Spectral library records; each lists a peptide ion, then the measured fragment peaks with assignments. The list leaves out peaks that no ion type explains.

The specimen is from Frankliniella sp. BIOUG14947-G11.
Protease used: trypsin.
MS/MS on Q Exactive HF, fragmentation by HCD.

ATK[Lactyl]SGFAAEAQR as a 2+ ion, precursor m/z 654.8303
145.097	6	a2+
155.081	3	b2-H2O+
173.092	5	b2+
175.119	9	y1+
260.160	5	internal K[Lactyl]S-CO
288.155	9	internal K[Lactyl]S
302.171	5	internal TK[Lactyl]
345.176	3	internal K[Lactyl]SG
355.197	31	b3-H2O+
373.208	8	b3+
374.214	17	y3+
389.203	3	internal TK[Lactyl]S
460.239	7	b4+
492.247	3	internal K[Lactyl]SGF
503.254	14	y4+
559.783	4	y10-H2O++
568.788	13	y10++
574.293	18	y5+
619.306	5	y11++
645.330	37	y6+
792.397	15	y7+
849.419	56	y8+
936.452	100	y9+
1118.564	3	y10-H2O+
1136.566	17	y10+
How sure: fairly confident

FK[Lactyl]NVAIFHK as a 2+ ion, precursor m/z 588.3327
110.072	13	imm. H
120.081	58	imm. F
129.102	100	y1-H2O+
130.086	6	y1-NH3+
147.113	17	y1+
284.171	14	y2+
331.166	6	b2-NH3+
348.190	21	b2+
431.241	15	y3+
462.235	11	b3+
544.321	7	y4+
615.361	15	y5+
714.429	11	y6+
828.471	35	y7+
How sure: fairly confident

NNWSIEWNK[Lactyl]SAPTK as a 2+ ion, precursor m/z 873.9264
130.086	7	y1-NH3+
147.113	15	y1+
159.091	53	imm. W
201.098	9	a2+
212.066	32	b2-NH3+
229.093	94	b2+
315.166	6	internal NK[Lactyl]
345.212	65	y3+
398.144	16	b3-NH3+
415.172	47	b3+
416.249	30	y4+
484.193	15	b4-H2O+
485.176	13	b4-NH3+
501.244	7	internal WNK[Lactyl]
502.202	14	b4+
503.281	26	y5+
597.277	13	b5-H2O+
703.397	15	y6+
759.883	7	y12++
817.438	29	y7+
1003.518	63	y8+
1114.545	11	y9-H2O+
1132.562	84	y9+
1245.646	55	y10+
1332.677	100	y11+
1518.744	20	y12+
How sure: fairly confident